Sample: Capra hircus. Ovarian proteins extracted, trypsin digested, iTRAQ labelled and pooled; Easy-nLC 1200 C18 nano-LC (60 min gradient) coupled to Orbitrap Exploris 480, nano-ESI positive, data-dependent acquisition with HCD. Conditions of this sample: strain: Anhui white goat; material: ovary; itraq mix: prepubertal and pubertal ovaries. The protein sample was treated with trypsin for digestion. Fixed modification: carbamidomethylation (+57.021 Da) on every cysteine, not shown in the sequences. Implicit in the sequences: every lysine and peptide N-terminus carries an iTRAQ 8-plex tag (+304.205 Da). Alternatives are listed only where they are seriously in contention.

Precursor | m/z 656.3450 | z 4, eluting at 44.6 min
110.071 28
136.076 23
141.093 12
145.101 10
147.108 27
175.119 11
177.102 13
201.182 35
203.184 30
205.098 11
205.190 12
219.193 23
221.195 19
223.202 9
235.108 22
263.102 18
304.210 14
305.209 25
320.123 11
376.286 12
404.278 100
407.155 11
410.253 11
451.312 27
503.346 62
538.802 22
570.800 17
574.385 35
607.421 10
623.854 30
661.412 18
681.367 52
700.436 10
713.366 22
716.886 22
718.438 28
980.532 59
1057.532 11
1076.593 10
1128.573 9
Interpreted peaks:
- y1, 451.312
- y2, 607.421
- y2 2+, 304.210
- y4 2+, 410.253
- y7 2+, 570.800
- b1, 404.278
- b2, 503.346
- b3, 574.385
- b4, 661.412
- b5, 718.438
- b7, 980.532
- y7-CH4SO, 1076.593
- y7-CH4SO 2+, 538.802
- b5-H2O, 700.436
- a1, 376.286
- int. GF-CO, 177.102
- int. GF, 205.098
- int. FD-CO, 235.108
- int. FD, 263.102
- int. GFD, 320.123
- int. SGFD, 407.155
- intact tag, 305.209
Peptide: VVASGFDFANGISM[+15.9949]SPDRK
Estimated confidence: secure, 99%
PTMs: oxidation on M14 | Molecular formula: C101[13C]14H184N30[15N]2O35S | Precursor mass error: -8.5 ppm | Bond coverage: 10 of 18 | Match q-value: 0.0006 | Neutral mass: 2621.351 Da